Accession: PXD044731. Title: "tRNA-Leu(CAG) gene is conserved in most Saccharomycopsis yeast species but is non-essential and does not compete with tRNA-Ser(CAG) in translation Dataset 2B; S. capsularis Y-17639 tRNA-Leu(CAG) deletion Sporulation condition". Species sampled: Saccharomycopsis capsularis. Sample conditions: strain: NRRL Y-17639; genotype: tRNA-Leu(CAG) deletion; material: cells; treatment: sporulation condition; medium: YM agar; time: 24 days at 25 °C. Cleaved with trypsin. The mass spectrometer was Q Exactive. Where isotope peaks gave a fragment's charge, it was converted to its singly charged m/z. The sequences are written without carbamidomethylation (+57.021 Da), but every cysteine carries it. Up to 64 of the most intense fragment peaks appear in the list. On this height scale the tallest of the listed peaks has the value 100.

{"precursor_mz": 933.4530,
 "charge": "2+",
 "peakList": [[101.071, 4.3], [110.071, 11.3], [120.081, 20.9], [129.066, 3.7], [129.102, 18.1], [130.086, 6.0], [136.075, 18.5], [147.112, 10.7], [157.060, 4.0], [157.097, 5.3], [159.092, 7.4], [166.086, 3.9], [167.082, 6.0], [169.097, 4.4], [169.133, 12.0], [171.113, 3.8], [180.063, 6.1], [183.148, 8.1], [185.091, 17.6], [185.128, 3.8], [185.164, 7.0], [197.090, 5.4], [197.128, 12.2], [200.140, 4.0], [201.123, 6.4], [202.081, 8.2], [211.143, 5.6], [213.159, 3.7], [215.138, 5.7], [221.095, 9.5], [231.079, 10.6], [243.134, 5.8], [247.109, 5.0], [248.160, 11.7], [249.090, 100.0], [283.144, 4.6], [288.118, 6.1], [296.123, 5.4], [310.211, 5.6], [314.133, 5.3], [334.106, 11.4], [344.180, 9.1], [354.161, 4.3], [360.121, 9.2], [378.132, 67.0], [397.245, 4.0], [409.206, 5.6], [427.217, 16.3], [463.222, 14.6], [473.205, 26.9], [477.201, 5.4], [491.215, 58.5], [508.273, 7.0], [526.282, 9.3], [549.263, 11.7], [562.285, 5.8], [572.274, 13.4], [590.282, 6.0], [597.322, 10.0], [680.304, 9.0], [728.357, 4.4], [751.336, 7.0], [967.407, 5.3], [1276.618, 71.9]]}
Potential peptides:
#1 M[+15.9949]TELVPVLSEAMWDTK [firm, 99%]
Mods: oxidation on M1
Precursor mass error: -1.9 ppm
Bond coverage: 10 of 15
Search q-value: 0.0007
Peak identities:
  147.112 y1 +K
  248.160 y2 +T
  549.263 y4 +WD
  680.304 y5 +M
  751.336 y6 +A
  967.407 y8 +SE
  1276.618 y11 +PVL
  249.090 b2 +M[+15.9949]T
  378.132 b3 +E
  491.215 b4 +L
  590.282 b5 +V
  129.102 y1-18
  130.086 y1-17
  185.091 b2-64
  231.079 b2-18
  314.133 b3-64
  360.121 b3-18
  427.217 b4-64
  473.205 b4-18
  526.282 b5-64
  572.274 b5-18
  221.095 a2
  463.222 a4
  562.285 a5
  169.133 internal VP-28
  185.164 internal LV-28
  197.128 internal VP
  201.123 internal LS
  213.159 internal LV
  215.138 internal EL-28
  243.134 internal EL
  288.118 internal SEA
  310.211 internal LVP
  344.180 internal TEL
  397.245 internal PVLS
  597.322 internal PVLSEA
  159.092 imm(W)